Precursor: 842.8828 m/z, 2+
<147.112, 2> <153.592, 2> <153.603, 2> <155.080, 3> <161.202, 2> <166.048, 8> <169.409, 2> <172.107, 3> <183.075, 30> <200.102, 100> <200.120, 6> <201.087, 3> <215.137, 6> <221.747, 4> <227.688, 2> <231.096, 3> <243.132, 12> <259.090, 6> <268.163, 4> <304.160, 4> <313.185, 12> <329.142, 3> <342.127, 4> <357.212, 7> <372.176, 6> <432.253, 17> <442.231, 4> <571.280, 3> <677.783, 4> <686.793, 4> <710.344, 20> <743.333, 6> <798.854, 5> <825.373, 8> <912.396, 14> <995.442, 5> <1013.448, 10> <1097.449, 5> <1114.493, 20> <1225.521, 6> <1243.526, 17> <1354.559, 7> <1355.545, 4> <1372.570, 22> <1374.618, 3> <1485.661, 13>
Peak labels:
147.112  y1 +K
432.253  y3 +RE
710.344  y5 +YD
825.373  y6 +D
912.396  y7 +S
1013.448  y8 +T
1114.493  y9 +T
1243.526  y10 +E
1372.570  y11 +E
686.793  y11^2
1485.661  y12 +I
743.333  y12^2
200.102  b2 +AQ
313.185  b3 +I
442.231  b4 +E
995.442  y8-H2O
1225.521  y10-H2O
1354.559  y11-H2O
1355.545  y11-NH3
677.783  y11-H2O^2
798.854  y13-NH3^2
183.075  b2-NH3
172.107  a2
215.137  int(IE-CO)
231.096  int(ET)
243.132  int(IE)
259.090  int(EE)
372.176  int(IEE)
Best hit: AQIEETTSDYDREK
Estimated probability: 99%
Monoisotopic mass: 1683.7588 Da
From protein: Chaperonin GroEL (groEL, A0A0K2G9S5)
Organism: Nitrospira moscoviensis
Measured neutral mass: 1683.751 Da

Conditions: The sample was obtained from Nitrospira moscoviensis. Conditions of this sample: run type: fraction series; strain: M-1; genome: NZ_CP011801.1; material: cells; medium: NOB mineral salts medium with nitrite; setting: membrane bioreactor, steady state; extract: soluble protein fraction, high pH reversed-phase fractionated; fraction: high pH fraction 1. The digesting enzyme was trypsin. The mass spectrometer used for acquisition was Q Exactive.